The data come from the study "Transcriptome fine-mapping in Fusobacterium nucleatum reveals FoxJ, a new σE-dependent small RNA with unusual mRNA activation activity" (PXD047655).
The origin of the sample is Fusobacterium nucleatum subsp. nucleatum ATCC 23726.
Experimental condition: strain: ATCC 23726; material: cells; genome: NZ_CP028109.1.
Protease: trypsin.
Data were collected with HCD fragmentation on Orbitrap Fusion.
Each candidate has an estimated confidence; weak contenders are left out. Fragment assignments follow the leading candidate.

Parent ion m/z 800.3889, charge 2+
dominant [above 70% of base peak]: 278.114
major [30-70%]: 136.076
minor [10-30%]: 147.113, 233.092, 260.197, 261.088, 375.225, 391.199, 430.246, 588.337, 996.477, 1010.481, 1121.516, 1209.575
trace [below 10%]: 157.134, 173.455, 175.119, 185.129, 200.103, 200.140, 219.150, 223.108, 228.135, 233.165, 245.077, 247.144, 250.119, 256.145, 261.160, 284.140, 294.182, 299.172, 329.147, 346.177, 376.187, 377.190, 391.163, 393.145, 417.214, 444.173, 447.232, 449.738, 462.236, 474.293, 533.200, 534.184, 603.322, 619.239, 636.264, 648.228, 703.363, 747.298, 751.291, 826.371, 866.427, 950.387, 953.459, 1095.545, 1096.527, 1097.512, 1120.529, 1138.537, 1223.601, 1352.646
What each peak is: 147.11 is y1 | 260.20 is y2 | 375.23 is y3 | 474.29 is y4 | 588.34 is y5 | 703.36 is y6 | 866.43 is y7 | 953.46 is y8 | 1010.48 is y9 | 1138.54 is y10 | 1209.58 is y11 | 278.11 is b2 | 391.20 is b3 | 462.24 is b4 | 1120.53 is y10-H2O | 1121.52 is y10-NH3 | 261.09 is b2-NH3 | 250.12 is a2 | 157.13 is int(IA-CO) | 185.13 is int(IA) | 200.10 is int(AQ) | 200.14 is int(NI-CO) | 228.14 is int(NI) | 299.17 is int(NIA) | 329.15 is int(DNV) | 393.15 is int(YDN) | 444.17 is int(DNVD) | 136.08 is imm(Y)
Top candidate: YNIAQGSYDNVDLK
Certainty: high
Matched intensity: 67%; Bonds covered: 12 of 13; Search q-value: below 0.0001; Protein's organism: Fusobacterium nucleatum; Observed mass: 1598.763 Da